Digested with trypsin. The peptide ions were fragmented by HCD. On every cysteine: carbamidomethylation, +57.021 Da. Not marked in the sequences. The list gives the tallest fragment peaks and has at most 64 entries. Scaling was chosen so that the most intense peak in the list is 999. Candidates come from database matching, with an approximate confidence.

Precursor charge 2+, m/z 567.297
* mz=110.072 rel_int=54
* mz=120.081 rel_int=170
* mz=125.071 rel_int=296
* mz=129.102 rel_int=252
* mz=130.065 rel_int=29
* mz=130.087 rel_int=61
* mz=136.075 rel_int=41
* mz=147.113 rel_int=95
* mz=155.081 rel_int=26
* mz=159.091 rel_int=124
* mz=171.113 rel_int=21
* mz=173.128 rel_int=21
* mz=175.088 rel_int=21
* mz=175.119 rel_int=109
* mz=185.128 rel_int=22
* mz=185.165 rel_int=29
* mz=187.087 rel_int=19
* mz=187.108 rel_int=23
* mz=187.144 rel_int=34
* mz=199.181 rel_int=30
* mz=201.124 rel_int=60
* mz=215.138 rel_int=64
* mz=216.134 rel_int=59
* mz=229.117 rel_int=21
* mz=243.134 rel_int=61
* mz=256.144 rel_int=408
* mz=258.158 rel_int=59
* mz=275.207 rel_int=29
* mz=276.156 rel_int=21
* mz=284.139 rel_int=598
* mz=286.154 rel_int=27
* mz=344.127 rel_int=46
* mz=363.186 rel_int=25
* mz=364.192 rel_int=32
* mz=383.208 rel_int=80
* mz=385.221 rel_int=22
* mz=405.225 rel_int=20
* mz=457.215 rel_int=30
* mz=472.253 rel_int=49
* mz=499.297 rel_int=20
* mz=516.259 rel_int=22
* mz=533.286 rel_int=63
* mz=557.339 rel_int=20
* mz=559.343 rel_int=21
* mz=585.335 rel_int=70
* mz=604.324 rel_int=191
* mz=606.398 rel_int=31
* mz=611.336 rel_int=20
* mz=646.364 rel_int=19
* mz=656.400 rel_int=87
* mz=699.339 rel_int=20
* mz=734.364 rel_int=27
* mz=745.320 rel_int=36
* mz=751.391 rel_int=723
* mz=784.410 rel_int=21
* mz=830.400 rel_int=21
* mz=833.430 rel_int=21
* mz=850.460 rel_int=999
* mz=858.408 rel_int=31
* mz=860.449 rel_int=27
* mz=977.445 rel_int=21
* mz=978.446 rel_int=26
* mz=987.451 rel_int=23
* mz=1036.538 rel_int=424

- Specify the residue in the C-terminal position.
  That is arginine (R).

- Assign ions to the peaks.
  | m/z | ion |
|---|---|
| 850.460 | y7 |
| 751.391 | y6 |
| 284.139 | b2 |
| 1036.538 | y8 |
| 256.144 | a2 |
| 604.324 | y5 |
| 120.081 | imm F |
| 159.091 | imm W |
| 175.119 | y1 |
| 383.208 | b3 |
| 533.286 | y4 |
| 258.158 | WV-CO internal |
| 286.154 | WV internal |
| 734.364 | y6-NH3 |
| 516.259 | y4-NH3 |
| 833.430 | y7-NH3 |
| 405.225 | y3 |

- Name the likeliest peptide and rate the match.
  1) PWVFAQMVR: 99%

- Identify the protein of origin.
  Synapsin-1 (SYN1, P17600, Homo sapiens), residues 226 to 234 (other genes whose proteins hold it: 1).

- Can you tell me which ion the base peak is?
  The signal at m/z 850.460 is annotated y7: the last 7 residues (VFAQMVR), charge 1+.

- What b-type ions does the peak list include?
  b2 and b3.

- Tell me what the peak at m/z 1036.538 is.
  m/z 1036.538 = y8; the last 8 residues (WVFAQMVR), charge 1+.